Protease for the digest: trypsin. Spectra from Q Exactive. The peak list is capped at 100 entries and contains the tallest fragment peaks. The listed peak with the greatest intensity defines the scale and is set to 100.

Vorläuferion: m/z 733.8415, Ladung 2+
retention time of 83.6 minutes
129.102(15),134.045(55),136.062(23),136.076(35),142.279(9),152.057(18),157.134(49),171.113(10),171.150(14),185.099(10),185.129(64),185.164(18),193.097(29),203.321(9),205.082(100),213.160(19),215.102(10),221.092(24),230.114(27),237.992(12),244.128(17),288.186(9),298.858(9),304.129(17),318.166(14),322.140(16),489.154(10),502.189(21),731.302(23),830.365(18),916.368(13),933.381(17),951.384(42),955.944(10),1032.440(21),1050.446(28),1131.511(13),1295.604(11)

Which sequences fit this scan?
GYTQGGSNADVVLAD
Probability correct: 99%
Lower-ranked matches: none close

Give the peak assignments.
134.05 -> y1, 136.08 -> imm(Y), 157.13 -> int. LA-CO, 185.13 -> int. LA, 185.16 -> int. VL-CO, 193.10 -> a2, 205.08 -> y2, 213.16 -> int. VL, 215.10 -> int. DV, 221.09 -> b2, 230.11 -> int. TQ, 304.13 -> b3-H2O, 318.17 -> y3, 322.14 -> b3, 933.38 -> b10-H2O, 951.38 -> b10, 1032.44 -> b11-H2O, 1050.45 -> b11, 1131.51 -> b12-H2O

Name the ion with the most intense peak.
The peak at m/z 205.082 is assigned to y2, which represents the last 2 residues (AD), charge 1+.

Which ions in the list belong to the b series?
b2, b3, b10 and b11.

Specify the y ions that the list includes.
y1, y2 and y3.

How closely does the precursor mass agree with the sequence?
The calculated m/z equals 733.8415; accordingly, the error equals 0.0 ppm.